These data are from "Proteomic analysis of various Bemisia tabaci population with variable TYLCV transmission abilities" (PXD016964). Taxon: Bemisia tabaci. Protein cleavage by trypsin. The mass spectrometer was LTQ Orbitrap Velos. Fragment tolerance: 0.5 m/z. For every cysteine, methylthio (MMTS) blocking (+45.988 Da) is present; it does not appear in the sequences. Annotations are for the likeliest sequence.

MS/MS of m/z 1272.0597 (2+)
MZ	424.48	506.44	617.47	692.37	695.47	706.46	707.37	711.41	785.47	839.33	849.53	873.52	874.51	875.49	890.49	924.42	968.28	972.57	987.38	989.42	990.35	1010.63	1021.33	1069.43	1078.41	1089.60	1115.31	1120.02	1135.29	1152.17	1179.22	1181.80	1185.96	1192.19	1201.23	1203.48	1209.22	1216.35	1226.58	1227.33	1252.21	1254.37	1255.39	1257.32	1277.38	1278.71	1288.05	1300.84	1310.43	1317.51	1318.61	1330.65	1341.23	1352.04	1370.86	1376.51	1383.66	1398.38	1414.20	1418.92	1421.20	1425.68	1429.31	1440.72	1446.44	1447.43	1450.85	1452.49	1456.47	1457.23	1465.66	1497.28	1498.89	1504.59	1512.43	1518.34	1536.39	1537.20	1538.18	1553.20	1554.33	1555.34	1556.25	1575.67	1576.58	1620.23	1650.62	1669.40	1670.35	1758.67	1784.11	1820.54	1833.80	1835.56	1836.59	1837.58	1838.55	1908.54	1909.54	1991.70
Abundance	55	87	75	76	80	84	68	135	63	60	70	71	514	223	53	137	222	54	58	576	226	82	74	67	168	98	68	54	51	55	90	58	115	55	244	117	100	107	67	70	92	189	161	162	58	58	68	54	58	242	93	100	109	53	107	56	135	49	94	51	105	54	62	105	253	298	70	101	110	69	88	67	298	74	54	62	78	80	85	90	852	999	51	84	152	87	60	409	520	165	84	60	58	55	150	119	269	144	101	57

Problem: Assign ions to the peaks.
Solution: y8 = 874.51 | y9 = 989.42 | y11 = 1203.48 | y12 = 1317.51 | y13 = 1446.44 | y14 = 1575.67 | y16 = 1836.59 | y19^2 = 1078.41 | b8 = 968.28 | b13 = 1554.33 | b14 = 1669.40 | b17 = 1908.54 | y18-17 = 1991.70 | b10-17 = 1209.22 | b13-18 = 1536.39 | b16-17 = 1820.54 | y8 13C = 875.49 | y9 13C = 990.35 | y12 13C = 1318.61 | b13-18 13C = 1537.20 | b13 13C = 1555.34 | b14 13C = 1670.35 | b17 13C = 1909.54

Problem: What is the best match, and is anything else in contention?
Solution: [+42.0106]-MDVFGDNFEENDVDPAAEFLAR [very strong, 99%]